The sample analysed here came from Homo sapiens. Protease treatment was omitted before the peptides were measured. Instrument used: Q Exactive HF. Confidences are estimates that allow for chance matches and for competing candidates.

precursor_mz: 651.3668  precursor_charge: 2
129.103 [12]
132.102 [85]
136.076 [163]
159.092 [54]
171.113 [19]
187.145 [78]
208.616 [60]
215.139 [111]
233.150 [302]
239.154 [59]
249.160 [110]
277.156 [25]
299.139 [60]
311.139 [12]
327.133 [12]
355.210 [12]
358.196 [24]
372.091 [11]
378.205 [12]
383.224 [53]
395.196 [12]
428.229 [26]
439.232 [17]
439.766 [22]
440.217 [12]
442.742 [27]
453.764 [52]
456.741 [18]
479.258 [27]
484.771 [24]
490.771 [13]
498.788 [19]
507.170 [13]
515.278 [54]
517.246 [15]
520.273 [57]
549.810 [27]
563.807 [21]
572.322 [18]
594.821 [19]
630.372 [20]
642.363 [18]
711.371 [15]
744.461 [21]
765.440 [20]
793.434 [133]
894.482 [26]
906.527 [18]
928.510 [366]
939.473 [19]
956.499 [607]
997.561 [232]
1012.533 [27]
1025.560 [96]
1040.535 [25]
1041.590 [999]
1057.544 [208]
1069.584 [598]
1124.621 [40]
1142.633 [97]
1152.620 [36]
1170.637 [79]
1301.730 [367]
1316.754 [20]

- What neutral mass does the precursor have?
  Multiplying (m/z − 1.00728) by 2 gives a neutral mass of 1300.719 Da.

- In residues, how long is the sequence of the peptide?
  10 amino acid residues.

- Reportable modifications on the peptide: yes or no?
  No modification to report.

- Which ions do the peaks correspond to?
  y1 at 132.102 | immonium Y at 136.076 | a2 at 171.113 | y2-H2O at 215.139 | y2 at 233.150 | b3 at 355.210 | int YIT at 378.205 | int KFY at 439.232 | int YYI at 440.217 | b5 at 630.372 | precursor-H2O(2+) at 642.363 | a6 at 765.440 | b6 at 793.434 | a7 at 928.510 | b7-NH3 at 939.473 | b7 at 956.499 | a8 at 1041.590 | b8 at 1069.584 | a9 at 1142.633 | b9-H2O at 1152.620 | b9 at 1170.637 | precursor at 1301.730

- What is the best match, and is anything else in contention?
  - TPRKFYYITL, probability 99%

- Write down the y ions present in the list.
  y1 and y2.

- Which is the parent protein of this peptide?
  Heparan-sulfate 6-O-sulfotransferase 1 (HS6ST1, O60243), residues 174 to 183.

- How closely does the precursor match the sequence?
  Calculation gives m/z 651.3663, hence an error of +0.8 ppm.

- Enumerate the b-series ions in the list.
  b3, b5, b6, b7, b8 and b9.